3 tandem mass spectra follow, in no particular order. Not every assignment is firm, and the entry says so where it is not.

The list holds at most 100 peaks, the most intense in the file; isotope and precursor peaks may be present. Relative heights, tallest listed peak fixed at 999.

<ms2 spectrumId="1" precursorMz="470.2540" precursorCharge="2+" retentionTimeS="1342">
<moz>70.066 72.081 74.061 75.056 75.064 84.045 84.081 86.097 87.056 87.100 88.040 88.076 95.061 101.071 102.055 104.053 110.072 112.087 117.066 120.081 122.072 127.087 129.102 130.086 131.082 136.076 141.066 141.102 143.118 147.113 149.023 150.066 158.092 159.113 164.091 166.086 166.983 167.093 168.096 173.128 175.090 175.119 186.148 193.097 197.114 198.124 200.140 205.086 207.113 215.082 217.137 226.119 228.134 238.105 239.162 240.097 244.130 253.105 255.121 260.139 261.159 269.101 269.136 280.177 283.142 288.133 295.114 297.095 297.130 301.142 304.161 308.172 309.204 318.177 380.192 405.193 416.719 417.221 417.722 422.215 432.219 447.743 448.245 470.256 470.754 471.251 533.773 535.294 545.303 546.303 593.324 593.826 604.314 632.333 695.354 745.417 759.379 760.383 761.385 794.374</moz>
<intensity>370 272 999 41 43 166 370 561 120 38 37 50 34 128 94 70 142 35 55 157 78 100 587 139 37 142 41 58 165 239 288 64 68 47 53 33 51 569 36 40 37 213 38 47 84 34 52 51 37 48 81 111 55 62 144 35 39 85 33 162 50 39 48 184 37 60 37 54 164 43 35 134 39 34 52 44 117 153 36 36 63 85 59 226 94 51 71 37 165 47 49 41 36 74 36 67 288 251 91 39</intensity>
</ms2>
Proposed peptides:
1. [Carbamidomethyl]-HLNLSGNK [fair]
2. H[Carbamidomethyl]LNLSGNK [speculative]
Ion assignments (best match): 84.081 [immonium K-NH3]; 86.097 [immonium L/I]; 87.056 [immonium N]; 87.100 [immonium L/I 13C]; 110.072 [immonium H]; 129.102 [y1-H2O+]; 130.086 [y1-NH3+]; 147.113 [y1+]; 167.093 [a1+]; 168.096 [a1+ 13C]; 244.130 [y2-NH3+]; 261.159 [y2+]; 280.177 [a2+]; 308.172 [b2+]; 318.177 [y3+]; 405.193 [b3-NH3+]; 422.215 [b3+]; 470.256 [precursor++]; 470.754 [precursor++ 13C]; 535.294 [b4+]; 604.314 [b5-H2O+]; 632.333 [y6+]; 745.417 [y7+]

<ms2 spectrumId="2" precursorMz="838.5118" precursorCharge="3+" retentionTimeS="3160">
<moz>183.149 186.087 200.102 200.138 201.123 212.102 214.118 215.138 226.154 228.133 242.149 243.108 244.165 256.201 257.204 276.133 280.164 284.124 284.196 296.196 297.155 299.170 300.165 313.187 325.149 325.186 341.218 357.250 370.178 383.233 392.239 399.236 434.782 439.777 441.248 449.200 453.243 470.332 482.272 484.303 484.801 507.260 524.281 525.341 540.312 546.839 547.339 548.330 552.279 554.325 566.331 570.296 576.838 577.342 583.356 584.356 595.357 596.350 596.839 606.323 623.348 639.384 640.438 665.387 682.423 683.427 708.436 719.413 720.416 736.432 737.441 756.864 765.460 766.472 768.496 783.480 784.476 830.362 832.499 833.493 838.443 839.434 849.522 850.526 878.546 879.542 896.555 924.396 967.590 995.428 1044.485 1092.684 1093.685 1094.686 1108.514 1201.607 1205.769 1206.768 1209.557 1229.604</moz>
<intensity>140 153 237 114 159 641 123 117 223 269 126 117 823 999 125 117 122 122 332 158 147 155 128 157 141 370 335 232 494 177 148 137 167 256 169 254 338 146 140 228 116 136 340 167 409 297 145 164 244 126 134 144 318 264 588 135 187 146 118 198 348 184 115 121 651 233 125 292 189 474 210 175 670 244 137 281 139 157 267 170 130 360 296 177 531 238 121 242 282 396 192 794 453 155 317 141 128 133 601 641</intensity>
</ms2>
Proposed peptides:
1. NKLLGGVTIAQGGVLPNIQAVLLPK [firm]
Ion assignments: 214.118 [internal GGV]; 226.154 [b4-H2O++]; 228.133 [internal LGG]; 243.108 [internal QGG]; 244.165 [y2+]; 284.196 [internal LLG]; 299.170 [internal QAV]; 313.187 [internal IAQ]; 325.186 [internal LPN]; 341.218 [internal LLGG]; 357.250 [y3+]; 383.233 [b8-H2O++]; 392.239 [b8++]; 439.777 [b9-H2O++]; 453.243 [internal PNIQ]; 470.332 [y4+]; 484.303 [b10++]; 484.801 [b10++ 13C]; 524.281 [internal PNIQA]; 546.839 [y10++]; 547.339 [y10++ 13C]; 548.330 [b11++]; 566.331 [b6-NH3+]; 576.838 [b12++]; 577.342 [b12++ 13C]; 583.356 [b6+]; 584.356 [b6+ 13C]; 596.350 [b13-H2O++]; 596.839 [b13-NH3++]; 623.348 [internal PNIQAV]; 640.438 [y6+]; 665.387 [b7-NH3+]; 682.423 [b7+]; 683.427 [b7+ 13C]; 765.460 [b8-H2O+]; 768.496 [y7+]; 783.480 [b8+]; 832.499 [precursor-H2O+++]; 878.546 [b9-H2O+]; 879.542 [b9-H2O+ 13C]; 896.555 [b9+]; 967.590 [b10+]; 1092.684 [y10+]; 1093.685 [y10+ 13C]; 1094.686 [y10+ 13C2]; 1205.769 [y11+]; 1206.768 [y11+ 13C]

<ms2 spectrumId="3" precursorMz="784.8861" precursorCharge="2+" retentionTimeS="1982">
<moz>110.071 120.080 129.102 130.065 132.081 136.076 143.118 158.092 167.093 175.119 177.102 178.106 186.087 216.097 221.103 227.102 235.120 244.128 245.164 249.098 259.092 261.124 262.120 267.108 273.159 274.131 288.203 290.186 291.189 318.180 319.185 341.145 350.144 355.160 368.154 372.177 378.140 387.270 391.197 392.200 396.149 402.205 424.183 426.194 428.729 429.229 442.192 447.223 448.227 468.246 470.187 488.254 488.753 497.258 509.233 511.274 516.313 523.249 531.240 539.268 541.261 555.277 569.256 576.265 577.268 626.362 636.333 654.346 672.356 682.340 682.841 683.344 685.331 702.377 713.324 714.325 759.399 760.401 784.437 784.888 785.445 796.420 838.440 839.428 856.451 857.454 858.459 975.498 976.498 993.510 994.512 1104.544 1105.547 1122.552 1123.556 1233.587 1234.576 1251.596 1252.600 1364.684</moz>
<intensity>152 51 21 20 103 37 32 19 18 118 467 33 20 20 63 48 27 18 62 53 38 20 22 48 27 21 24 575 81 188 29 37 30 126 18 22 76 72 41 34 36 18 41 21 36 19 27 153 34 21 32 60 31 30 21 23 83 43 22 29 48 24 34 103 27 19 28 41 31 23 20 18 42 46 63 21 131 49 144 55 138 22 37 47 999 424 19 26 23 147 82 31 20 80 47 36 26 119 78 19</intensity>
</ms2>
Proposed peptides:
1. [Carbamidomethyl]-FLEEHPGGEEVLR [good]
Ion assignments: 110.071 [immonium H]; 120.080 [immonium F]; 158.092 [y1-NH3+]; 175.119 [y1+]; 177.102 [a1+]; 178.106 [a1+ 13C]; 235.120 [internal HP]; 249.098 [internal EH-H2O]; 259.092 [internal EE]; 267.108 [internal EH]; 288.203 [y2+]; 290.186 [a2+]; 291.189 [a2+ 13C]; 318.180 [b2+]; 319.185 [b2+ 13C]; 341.145 [internal PGGE]; 372.177 [internal LEE]; 378.140 [internal EEH-H2O]; 387.270 [y3+]; 396.149 [internal EEH]; 428.729 [y8++]; 429.229 [y8++ 13C]; 447.223 [b3+]; 448.227 [b3+ 13C]; 470.187 [internal PGGEE]; 488.254 [y9-H2O++]; 488.753 [y9-H2O++ 13C]; 497.258 [y9++]; 509.233 [internal LEEH]; 516.313 [y4+]; 569.256 [internal PGGEEV]; 576.265 [b4+]; 577.268 [b4+ 13C]; 685.331 [a5+]; 702.377 [y6+]; 713.324 [b5+]; 714.325 [b5+ 13C]; 759.399 [y7+]; 760.401 [y7+ 13C]; 784.888 [precursor++]; 838.440 [y8-H2O+]; 839.428 [y8-NH3+]; 856.451 [y8+]; 857.454 [y8+ 13C]; 858.459 [y8+ 13C2]; 975.498 [y9-H2O+]; 976.498 [y9-H2O+ 13C]; 993.510 [y9+]; 994.512 [y9+ 13C]; 1104.544 [y10-H2O+]; 1105.547 [y10-H2O+ 13C]; 1122.552 [y10+]; 1123.556 [y10+ 13C]; 1233.587 [y11-H2O+]; 1251.596 [y11+]; 1252.600 [y11+ 13C]; 1364.684 [y12+]

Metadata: Digestion was done with trypsin. Ion dissociation was performed by HCD.